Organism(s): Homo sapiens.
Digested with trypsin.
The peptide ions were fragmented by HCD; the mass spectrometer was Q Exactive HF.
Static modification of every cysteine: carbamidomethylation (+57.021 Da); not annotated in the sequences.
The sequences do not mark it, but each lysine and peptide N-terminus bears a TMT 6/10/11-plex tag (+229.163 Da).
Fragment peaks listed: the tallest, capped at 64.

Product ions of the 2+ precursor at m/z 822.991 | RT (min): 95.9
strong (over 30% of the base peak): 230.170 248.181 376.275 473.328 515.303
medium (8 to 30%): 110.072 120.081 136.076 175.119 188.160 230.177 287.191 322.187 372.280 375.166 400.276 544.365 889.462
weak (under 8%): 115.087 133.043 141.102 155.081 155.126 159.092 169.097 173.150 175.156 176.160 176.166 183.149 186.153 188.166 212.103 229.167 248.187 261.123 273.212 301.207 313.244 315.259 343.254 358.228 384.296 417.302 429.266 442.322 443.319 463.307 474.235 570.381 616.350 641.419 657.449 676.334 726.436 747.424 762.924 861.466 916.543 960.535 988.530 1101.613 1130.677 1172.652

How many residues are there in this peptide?
Residues: 11.

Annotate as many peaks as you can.
| m/z | ion |
|---|---|
| 136.08 | immonium Y |
| 230.17 | whole tag |
| 287.19 | b1 |
| 372.28 | a2 |
| 375.17 | internal PYN |
| 376.28 | y1 |
| 400.28 | b2 |
| 473.33 | y2 |
| 474.24 | internal PYNV |
| 515.30 | b3 |
| 544.37 | y3 |
| 657.45 | y4 |
| 861.47 | a6 |
| 889.46 | b6 |
| 960.54 | a7 |
| 988.53 | b7 |
| 1101.61 | b8 |
| 1130.68 | y8 |
| 1172.65 | b9 |

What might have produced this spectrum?
GLDPYNVLAPK - 99%

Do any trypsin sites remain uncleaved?
No.

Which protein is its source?
Cytochrome c oxidase subunit 5B, mitochondrial (COX5B, P10606), residues 58 to 68.

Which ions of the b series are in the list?
b1, b2, b3, b6, b7, b8 and b9.

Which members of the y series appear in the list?
y1, y2, y3, y4 and y8.